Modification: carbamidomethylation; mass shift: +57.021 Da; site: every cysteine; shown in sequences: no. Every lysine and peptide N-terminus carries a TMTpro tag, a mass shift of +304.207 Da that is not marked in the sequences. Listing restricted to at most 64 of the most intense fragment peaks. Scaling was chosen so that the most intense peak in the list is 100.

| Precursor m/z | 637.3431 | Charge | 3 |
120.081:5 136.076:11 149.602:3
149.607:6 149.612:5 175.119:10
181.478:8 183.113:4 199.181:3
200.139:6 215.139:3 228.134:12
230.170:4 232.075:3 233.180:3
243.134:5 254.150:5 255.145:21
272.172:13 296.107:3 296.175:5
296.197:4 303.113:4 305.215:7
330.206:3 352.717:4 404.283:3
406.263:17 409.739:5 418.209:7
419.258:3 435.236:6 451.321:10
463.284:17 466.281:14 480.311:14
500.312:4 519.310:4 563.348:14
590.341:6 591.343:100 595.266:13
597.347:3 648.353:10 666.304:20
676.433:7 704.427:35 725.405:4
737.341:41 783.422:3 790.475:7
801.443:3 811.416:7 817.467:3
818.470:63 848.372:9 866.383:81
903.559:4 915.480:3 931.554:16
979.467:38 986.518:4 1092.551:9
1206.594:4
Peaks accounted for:
* 136.076 = imm Y
* 175.119 = y1
* 200.139 = int(LN-CO)
* 215.139 = int(IE-CO)
* 228.134 = int(LN)
* 232.075 = int(AC)
* 243.134 = int(IE)
* 255.145 = y2-NH3
* 272.172 = y2
* 303.113 = int(AAC)
* 305.215 = tag ion
* 406.263 = b1
* 418.209 = y3-NH3
* 435.236 = y3
* 463.284 = b2
* 563.348 = a3
* 591.343 = b3
* 595.266 = y4
* 666.304 = y5
* 676.433 = a4
* 704.427 = b4
* 737.341 = y6
* 790.475 = a5
* 801.443 = b5-NH3
* 818.470 = b5
* 848.372 = y7-H2O
* 866.383 = y7
* 903.559 = a6
* 931.554 = b6
* 979.467 = y8
* 1092.551 = y9
* 1206.594 = y10
Peptide call: TGQLNLIEAACYPR [very strong]
Bonds covered: 13 of 13 | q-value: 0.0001 | From protein: HECT domain E3 ubiquitin protein ligase 4 (Hectd4, E9Q2E4) | Species: Mus musculus

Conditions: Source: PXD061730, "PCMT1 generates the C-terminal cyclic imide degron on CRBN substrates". The study covers Homo sapiens and Mus musculus. Recorded for this sample: run type: fraction series; material: hippocampus; tmt channels: wild type and Crbn knockout mice (4 each); fraction: 14. Digest: trypsin. These are HCD spectra acquired on Orbitrap Eclipse.